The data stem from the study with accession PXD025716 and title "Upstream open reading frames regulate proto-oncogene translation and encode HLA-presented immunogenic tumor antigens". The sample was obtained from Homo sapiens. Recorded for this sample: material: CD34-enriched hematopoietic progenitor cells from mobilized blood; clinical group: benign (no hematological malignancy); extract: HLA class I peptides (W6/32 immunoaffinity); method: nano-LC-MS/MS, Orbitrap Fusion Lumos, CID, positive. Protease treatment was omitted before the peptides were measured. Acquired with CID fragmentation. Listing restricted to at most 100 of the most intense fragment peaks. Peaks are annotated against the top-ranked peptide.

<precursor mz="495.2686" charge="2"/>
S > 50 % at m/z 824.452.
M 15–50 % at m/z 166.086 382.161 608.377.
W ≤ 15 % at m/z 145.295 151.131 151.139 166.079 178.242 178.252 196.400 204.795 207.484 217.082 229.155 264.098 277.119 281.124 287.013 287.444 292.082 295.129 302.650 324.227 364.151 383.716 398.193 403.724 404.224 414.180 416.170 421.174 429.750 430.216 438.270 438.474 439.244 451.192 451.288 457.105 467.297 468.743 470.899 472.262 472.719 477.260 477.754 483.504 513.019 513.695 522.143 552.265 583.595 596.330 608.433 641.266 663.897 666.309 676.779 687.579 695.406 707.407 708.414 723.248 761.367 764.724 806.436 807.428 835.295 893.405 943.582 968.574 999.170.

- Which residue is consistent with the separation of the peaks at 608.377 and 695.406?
  Difference 87.029, in line with serine (S) (residue mass 87.032).

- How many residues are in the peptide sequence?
  9 amino acid residues.

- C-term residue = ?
  That is phenylalanine (F).

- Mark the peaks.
  y1 +F (166.086), y2 +E (295.129), y3 +S (382.161), y5 +GL (552.265), y6 +N (666.309), b3 +IPI (324.227), b4 +N (438.270), b6 +GL (608.377), b7 +S (695.406), b8 +E (824.452), y2-H2O (277.119), y3-H2O (364.151), b8-H2O (806.436), b8-NH3 (807.428), internal-SE (217.082)

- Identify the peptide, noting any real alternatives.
  IPINGLSEF - firm, 99%